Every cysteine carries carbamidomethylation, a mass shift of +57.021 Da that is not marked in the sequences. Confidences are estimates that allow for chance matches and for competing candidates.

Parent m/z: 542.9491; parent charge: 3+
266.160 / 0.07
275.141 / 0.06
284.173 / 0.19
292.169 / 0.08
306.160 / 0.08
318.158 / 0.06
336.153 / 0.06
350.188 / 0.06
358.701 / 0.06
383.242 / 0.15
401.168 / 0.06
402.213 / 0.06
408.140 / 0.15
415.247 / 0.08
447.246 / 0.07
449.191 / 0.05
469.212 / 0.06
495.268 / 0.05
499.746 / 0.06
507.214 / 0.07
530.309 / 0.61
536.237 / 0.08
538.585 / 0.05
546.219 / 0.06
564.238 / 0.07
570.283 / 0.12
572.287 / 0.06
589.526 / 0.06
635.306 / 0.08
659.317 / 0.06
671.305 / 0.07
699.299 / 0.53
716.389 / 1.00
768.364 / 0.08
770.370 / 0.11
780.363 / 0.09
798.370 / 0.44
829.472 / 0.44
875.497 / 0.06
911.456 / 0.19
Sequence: YKDEYVLWFVHK, probability 99%
Monoisotopic mass: 1625.8242 Da; Precursor mass error: +0.8 ppm
Peak annotations:
266.16,y2-H2O
275.14,b2-NH3
284.17,y2
292.17,b2
350.19,y5-NH3++
358.70,y5++
383.24,y3
408.14,internal DEY
415.25,y6++
507.21,internal DEYV
530.31,y4
536.24,b4
570.28,internal WFVH
671.31,a5
699.30,b5
716.39,y5
770.37,a6
780.36,b6-H2O
798.37,b6
829.47,y6
911.46,b7

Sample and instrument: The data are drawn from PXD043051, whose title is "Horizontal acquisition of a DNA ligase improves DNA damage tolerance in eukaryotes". Biological source: Adineta vaga. The sample: material: whole animal soluble protein extract. Digestion enzyme: trypsin. Spectra were acquired on timsTOF Pro.